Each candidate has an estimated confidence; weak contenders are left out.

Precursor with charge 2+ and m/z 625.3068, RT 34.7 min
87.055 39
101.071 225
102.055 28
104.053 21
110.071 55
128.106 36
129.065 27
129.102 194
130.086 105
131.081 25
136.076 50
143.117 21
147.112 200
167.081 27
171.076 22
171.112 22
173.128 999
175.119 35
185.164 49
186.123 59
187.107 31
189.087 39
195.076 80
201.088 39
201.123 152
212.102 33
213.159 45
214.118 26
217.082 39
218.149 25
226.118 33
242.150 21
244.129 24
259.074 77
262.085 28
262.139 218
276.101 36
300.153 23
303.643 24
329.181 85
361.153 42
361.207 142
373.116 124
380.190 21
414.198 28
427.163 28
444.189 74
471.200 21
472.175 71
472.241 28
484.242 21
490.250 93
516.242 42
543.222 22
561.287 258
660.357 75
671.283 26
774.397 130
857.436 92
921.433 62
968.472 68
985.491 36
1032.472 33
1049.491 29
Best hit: SIQM(ox)NVAEVDK (99%)
PTMs: oxidation on M4; Formula: C51H88N14O20S; Precursor error: -2.4 ppm; Bonds covered: 9 of 10; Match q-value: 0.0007; Protein match: Small ribosomal subunit protein eS21 (RPS21, P63220); Organism: Homo sapiens; Specificity: one end was not made by the enzyme; Residues whose order the peaks leave open: S1-I2
What each peak is:
y1 147.112
y2 262.139
y3 361.207
y4 490.250
y5 561.287
y6 660.357
y7 774.397
y8 921.433
y9 1049.491
b2 201.123
b3 329.181
y1-H2O 129.102
y1-NH3 130.086
y2-H2O 244.129
y4-H2O 472.241
y8-CH4SO 857.436
y9-CH4SO 985.491
y9-NH3 1032.472
y9-H2O²⁺ 516.242
a2 173.128
internal VA-CO 143.117
internal VA 171.112
internal NV-CO 186.123
internal AE 201.088
internal NV 214.118
internal IQ 242.150
internal M(ox)N 262.085
internal QM(ox) 276.101
internal VAE 300.153
internal M(ox)NV 361.153
internal NVAE 414.198
immonium N 87.055
immonium Q 101.071
immonium E 102.055
immonium M 104.053

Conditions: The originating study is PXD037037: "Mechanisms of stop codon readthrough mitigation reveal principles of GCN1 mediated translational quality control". Organisms in this study: Caenorhabditis elegans and Homo sapiens. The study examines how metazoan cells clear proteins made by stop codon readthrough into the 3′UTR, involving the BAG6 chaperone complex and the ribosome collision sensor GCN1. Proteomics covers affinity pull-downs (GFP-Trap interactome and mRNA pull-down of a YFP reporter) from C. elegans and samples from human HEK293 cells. Protein digestion was performed with trypsin. Acquired on Q Exactive HF with HCD.